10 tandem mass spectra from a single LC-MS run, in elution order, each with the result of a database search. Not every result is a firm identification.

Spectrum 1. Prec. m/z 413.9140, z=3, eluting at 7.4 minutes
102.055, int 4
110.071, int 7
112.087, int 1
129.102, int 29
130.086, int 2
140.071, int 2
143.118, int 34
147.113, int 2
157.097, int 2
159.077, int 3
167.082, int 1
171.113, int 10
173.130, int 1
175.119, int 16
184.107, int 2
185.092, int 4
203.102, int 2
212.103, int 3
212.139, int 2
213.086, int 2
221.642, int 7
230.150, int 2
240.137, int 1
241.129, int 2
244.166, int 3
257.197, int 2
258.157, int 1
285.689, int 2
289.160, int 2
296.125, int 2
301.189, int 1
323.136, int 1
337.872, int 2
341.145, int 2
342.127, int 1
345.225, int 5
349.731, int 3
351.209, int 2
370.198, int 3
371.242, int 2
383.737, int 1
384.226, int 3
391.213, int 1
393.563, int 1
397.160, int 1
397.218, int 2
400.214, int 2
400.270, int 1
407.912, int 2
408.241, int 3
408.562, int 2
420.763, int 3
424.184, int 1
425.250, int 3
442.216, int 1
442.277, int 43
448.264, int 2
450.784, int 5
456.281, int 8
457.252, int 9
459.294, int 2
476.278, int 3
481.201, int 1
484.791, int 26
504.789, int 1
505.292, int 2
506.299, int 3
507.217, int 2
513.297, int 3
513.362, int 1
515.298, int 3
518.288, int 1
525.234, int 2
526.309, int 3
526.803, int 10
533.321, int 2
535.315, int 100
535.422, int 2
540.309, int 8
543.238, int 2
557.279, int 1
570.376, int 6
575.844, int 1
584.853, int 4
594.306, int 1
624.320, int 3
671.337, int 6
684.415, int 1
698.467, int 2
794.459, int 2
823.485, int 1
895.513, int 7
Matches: not identified

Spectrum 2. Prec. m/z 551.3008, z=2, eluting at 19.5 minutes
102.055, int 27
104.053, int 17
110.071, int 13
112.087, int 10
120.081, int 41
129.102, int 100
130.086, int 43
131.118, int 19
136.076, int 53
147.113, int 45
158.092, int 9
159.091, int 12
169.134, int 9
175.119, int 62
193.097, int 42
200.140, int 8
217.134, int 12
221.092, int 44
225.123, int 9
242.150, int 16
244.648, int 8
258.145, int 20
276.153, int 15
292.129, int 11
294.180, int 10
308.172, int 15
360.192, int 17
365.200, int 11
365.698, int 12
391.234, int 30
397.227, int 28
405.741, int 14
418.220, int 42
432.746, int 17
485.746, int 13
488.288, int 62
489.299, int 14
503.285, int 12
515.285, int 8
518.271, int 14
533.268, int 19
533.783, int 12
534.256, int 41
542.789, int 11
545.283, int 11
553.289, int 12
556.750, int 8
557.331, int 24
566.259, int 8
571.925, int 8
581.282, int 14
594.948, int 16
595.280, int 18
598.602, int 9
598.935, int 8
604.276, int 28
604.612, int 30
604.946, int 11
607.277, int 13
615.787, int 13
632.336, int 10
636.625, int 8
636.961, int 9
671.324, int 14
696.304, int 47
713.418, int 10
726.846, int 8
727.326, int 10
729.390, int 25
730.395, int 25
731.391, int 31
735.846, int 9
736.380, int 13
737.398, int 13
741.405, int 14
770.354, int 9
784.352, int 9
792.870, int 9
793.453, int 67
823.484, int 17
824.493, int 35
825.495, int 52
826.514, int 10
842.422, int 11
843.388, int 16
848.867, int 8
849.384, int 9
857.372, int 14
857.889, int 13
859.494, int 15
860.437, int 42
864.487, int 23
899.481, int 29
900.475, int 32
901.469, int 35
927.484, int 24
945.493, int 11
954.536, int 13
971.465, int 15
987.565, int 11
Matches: {"GYAPRPVWR": "85%"}
Peak labels: immonium R-NH3 112.087 | immonium Y 136.076 | y1-NH3 158.092 | immonium W 159.091 | y1 175.119 | a2 193.097 | b2 221.092 | b3 292.129 | y6-NH3^2 397.227 | y6^2 405.741 | y7-NH3^2 432.746 | parent-NH3^2 542.789 | b5 545.283 | y5 713.418 | b7 741.405 | y6-NH3 793.453 | y7-NH3 864.487 | b8 927.484
Probably co-isolated: RFNYDMERTKENEPPFK (4+, m/z 551.02): y1 147.113 | y2 294.180 | y3 391.234 | b3 418.220 | y4 488.288 | b4 581.282

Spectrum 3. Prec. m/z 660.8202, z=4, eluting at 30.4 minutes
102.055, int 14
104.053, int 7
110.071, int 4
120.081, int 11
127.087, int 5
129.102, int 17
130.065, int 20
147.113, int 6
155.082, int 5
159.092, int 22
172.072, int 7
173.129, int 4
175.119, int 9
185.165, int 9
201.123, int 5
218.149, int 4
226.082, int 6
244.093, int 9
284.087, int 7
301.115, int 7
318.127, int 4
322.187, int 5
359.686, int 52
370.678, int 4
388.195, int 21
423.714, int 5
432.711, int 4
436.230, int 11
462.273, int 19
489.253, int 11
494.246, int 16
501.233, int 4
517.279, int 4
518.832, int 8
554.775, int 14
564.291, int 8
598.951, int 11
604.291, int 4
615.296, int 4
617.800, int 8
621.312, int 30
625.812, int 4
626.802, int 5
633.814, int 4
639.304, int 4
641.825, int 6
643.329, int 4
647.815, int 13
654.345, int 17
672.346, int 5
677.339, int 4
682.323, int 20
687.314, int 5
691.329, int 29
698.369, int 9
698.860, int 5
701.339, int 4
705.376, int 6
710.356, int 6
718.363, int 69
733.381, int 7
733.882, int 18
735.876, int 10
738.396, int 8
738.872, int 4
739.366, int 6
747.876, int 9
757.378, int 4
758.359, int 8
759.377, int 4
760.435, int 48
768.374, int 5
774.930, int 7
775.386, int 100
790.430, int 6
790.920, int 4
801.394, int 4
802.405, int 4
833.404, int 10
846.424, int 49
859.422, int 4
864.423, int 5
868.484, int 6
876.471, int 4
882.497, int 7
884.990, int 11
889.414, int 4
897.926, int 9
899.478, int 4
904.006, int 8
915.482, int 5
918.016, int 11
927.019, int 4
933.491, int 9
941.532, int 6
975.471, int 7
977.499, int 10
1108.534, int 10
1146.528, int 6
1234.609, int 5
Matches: unassigned

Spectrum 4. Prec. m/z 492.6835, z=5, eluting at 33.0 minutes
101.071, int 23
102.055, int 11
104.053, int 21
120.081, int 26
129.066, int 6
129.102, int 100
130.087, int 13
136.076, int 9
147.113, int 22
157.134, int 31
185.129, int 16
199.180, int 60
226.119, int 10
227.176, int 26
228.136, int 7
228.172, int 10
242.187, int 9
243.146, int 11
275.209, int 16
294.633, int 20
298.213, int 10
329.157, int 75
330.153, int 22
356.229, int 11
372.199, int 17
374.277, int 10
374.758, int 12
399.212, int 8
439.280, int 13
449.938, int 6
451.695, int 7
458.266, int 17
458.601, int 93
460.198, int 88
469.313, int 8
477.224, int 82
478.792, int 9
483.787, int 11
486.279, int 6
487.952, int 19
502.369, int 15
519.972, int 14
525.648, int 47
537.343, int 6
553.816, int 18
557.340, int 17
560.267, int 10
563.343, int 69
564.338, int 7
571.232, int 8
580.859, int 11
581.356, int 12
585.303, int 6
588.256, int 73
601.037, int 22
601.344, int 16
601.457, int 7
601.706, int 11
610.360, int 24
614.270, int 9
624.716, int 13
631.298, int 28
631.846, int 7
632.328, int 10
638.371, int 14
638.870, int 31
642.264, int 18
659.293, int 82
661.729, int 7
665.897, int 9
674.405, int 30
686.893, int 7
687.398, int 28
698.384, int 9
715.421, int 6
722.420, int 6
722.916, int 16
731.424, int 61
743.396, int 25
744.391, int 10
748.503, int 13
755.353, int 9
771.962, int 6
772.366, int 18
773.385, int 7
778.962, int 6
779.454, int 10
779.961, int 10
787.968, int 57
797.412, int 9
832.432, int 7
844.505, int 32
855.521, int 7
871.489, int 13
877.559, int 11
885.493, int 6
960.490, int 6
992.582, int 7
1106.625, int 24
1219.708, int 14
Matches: unknown

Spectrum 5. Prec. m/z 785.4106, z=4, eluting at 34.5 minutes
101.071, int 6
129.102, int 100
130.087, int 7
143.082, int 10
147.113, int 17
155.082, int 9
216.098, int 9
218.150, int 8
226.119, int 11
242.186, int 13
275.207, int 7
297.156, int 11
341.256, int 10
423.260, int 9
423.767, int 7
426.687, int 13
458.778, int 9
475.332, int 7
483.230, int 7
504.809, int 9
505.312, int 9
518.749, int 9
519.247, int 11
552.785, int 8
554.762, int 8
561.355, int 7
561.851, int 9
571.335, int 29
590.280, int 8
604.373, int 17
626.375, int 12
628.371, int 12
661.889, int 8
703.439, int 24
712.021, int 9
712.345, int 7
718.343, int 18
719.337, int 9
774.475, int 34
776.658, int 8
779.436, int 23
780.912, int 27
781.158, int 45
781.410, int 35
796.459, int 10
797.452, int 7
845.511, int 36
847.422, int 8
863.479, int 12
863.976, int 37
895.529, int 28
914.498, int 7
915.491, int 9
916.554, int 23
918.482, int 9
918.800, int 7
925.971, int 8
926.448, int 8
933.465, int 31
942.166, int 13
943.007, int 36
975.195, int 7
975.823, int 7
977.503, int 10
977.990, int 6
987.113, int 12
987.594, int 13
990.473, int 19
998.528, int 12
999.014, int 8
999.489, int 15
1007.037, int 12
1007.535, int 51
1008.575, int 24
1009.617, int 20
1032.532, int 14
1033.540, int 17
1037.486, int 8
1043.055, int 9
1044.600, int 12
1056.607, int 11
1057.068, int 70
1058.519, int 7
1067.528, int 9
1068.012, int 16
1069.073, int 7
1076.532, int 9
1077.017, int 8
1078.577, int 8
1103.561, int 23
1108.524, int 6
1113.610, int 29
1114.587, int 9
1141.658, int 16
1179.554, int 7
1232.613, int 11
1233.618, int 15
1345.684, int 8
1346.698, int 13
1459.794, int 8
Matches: none found
Part of the spectrum fits: KLVEGTPAVILEAVSKDEANAAK (3+, m/z 785.11): y1 147.113 | y2 218.150 | b2 242.186 | b3 341.256 | b6 628.371 | b8 796.459 | b9 895.529 | y9 933.465 | y10 1032.532 | y12 1232.613

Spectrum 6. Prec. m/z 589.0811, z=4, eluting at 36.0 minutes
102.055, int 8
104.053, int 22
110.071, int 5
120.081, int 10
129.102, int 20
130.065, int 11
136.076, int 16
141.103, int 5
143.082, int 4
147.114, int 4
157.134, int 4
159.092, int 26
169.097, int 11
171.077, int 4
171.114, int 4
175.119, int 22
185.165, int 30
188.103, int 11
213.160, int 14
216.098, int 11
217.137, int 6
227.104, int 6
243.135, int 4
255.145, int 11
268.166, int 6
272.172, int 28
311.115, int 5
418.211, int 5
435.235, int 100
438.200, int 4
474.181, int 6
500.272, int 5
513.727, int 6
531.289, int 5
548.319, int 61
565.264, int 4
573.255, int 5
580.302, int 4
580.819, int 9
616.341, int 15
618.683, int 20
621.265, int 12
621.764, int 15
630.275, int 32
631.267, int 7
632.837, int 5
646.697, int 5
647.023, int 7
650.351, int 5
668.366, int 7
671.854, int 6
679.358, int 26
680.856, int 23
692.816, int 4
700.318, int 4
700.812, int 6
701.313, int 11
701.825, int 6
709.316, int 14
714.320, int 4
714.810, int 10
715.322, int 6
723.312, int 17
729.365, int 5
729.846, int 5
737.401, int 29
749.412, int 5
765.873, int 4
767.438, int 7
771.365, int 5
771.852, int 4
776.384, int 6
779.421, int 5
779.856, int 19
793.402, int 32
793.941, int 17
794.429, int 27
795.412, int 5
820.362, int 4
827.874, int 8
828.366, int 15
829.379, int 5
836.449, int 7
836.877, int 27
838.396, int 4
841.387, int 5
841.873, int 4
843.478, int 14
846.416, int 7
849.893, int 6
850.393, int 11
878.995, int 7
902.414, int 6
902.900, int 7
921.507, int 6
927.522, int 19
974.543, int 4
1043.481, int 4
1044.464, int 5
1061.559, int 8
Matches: not identified

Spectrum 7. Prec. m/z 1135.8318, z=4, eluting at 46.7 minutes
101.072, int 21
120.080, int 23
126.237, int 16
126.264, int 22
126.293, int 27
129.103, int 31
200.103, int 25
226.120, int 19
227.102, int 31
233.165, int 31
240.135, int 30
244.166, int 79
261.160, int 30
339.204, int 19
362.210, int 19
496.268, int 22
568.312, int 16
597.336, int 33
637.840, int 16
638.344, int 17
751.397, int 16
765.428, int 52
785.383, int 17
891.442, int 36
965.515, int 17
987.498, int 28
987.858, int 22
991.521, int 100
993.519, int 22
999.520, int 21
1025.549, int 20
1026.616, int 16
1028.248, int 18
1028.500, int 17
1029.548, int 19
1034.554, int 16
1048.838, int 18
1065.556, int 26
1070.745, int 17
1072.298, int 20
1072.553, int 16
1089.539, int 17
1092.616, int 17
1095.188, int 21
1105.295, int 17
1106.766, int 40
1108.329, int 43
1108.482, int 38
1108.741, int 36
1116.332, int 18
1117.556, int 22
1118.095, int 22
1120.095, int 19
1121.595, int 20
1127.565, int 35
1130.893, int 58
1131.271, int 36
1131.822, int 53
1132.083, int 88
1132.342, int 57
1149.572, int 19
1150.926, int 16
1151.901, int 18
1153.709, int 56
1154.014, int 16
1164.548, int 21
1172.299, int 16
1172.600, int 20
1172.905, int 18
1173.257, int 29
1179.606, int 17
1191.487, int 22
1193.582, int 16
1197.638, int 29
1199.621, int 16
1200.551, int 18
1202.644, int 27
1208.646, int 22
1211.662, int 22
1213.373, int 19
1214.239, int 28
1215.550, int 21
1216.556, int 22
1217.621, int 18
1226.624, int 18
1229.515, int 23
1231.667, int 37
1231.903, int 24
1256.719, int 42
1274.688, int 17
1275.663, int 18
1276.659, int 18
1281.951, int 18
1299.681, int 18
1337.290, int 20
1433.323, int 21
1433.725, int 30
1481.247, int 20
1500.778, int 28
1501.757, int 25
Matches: unidentified

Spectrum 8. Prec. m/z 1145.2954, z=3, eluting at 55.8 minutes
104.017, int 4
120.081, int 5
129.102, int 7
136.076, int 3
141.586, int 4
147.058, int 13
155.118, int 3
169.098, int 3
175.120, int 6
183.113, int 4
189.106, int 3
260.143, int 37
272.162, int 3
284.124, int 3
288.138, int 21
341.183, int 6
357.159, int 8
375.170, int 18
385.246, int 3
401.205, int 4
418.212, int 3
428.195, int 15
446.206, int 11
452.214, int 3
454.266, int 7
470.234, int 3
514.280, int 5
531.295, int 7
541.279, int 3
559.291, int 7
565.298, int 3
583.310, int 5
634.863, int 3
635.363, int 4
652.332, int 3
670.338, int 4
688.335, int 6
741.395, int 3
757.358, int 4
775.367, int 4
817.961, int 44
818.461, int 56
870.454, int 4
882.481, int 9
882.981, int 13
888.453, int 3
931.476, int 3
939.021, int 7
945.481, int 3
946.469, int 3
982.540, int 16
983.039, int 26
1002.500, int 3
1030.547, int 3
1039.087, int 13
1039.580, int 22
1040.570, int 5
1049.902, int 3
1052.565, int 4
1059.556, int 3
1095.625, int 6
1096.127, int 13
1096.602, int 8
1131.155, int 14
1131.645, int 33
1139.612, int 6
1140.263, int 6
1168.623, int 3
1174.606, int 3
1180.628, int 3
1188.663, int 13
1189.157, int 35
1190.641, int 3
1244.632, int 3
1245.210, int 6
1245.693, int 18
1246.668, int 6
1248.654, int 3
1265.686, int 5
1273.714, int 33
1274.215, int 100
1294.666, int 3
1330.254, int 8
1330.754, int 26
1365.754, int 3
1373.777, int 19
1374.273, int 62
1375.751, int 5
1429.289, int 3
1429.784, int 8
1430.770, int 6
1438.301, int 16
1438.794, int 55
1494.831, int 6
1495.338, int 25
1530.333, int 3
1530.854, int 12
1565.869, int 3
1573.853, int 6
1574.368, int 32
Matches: no reliable match

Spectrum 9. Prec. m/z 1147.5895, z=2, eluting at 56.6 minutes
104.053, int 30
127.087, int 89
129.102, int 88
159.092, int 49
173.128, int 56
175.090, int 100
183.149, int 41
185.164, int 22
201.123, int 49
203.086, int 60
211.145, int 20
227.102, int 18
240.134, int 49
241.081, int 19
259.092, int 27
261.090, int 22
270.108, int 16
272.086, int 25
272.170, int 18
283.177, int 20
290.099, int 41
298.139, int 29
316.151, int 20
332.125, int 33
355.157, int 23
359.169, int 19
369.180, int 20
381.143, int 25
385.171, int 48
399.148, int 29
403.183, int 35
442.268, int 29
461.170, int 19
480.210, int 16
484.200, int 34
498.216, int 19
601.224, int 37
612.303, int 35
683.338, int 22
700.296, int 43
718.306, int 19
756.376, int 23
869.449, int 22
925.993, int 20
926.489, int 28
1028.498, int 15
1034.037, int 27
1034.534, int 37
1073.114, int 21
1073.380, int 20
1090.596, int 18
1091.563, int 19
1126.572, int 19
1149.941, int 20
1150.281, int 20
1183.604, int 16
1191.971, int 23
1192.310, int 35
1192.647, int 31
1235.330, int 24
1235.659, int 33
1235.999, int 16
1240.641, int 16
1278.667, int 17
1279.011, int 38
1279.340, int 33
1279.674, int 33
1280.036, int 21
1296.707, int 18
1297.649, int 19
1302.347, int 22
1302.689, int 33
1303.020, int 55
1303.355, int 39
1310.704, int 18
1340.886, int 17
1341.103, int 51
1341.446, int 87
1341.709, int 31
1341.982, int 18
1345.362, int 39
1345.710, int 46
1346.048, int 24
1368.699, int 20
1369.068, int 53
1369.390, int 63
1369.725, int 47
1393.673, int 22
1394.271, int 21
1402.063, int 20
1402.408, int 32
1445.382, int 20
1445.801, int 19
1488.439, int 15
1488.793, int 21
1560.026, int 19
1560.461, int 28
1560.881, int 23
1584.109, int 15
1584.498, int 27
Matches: unknown

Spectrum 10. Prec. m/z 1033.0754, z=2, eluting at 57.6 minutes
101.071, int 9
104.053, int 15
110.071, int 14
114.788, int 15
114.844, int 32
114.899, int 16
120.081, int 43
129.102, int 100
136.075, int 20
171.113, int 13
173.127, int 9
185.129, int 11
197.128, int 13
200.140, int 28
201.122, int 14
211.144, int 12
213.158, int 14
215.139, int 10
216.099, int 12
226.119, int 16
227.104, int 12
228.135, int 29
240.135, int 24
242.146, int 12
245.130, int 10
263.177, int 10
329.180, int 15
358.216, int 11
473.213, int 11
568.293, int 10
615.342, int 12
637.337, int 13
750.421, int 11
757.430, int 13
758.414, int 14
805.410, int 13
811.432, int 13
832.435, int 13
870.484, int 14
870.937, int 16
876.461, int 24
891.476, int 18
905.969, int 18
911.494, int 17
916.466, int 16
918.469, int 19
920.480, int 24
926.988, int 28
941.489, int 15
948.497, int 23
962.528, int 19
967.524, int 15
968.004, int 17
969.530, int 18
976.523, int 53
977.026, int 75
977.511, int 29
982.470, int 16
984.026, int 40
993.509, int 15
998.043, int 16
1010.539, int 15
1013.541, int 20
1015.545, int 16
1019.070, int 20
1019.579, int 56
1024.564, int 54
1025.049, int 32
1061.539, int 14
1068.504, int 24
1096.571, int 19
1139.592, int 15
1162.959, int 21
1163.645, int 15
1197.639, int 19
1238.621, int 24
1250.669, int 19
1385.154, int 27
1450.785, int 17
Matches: no peptide assigned

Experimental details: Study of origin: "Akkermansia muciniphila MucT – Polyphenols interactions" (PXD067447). The specimen is from Akkermansia muciniphila ATCC BAA-835. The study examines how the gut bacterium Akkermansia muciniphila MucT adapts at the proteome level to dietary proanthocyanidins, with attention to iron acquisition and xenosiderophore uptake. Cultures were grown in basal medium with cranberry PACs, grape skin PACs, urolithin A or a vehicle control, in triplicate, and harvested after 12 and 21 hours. Experimental condition: strain: MucT (ATCC BAA-835); material: cells; medium: basal medium; treatment: vehicle control; time: 12 h. Proteolysis was carried out with trypsin. Fragment spectra were generated by HCD and measured on Orbitrap Exploris 480.